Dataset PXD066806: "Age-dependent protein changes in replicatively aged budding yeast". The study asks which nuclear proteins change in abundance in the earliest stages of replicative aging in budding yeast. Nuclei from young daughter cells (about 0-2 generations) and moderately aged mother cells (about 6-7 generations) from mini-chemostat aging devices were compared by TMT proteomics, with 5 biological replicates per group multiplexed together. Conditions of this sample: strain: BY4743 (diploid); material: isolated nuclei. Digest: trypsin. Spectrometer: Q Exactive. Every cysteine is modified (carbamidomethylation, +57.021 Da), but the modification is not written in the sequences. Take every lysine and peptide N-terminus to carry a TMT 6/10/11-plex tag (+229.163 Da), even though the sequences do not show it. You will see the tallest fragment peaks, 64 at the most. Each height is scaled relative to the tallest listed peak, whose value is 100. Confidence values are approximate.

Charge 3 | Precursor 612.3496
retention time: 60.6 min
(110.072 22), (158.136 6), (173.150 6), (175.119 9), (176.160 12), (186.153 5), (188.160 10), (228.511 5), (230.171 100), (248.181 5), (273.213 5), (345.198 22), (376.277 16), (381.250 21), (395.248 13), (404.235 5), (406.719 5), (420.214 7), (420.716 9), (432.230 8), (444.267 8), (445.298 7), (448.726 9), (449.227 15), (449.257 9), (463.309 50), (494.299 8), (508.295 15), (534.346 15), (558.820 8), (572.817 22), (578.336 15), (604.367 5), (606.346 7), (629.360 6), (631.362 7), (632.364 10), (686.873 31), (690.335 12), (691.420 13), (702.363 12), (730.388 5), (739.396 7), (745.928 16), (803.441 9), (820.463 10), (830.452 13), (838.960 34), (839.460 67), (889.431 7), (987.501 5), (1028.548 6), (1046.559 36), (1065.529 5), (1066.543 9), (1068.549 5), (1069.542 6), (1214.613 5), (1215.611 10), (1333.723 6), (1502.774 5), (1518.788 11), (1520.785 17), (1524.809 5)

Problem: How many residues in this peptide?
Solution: Residue count: 10.

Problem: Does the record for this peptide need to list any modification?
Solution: No modifications to list.

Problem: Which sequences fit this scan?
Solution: DSKPEELDSK
Confidence: 0.99
Alternative assignments: none found

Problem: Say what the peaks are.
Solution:
intact tag	230.171
y2	463.309
y7	1046.559
b8^2	686.873
b1	345.198
b6^2	572.817
y1	376.277
y9^2	745.928
b5^2	508.295
y3	578.336
y4	691.420
b3^2	395.248
y5	820.463
y5-17	803.441
b2	432.230
precursor-18^3	606.346
y2-18	445.298
y7-18	1028.548
b7^2	629.360
a2	404.235
b9^2	730.388

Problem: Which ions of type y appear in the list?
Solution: y1, y2, y3, y4, y5, y7 and y9.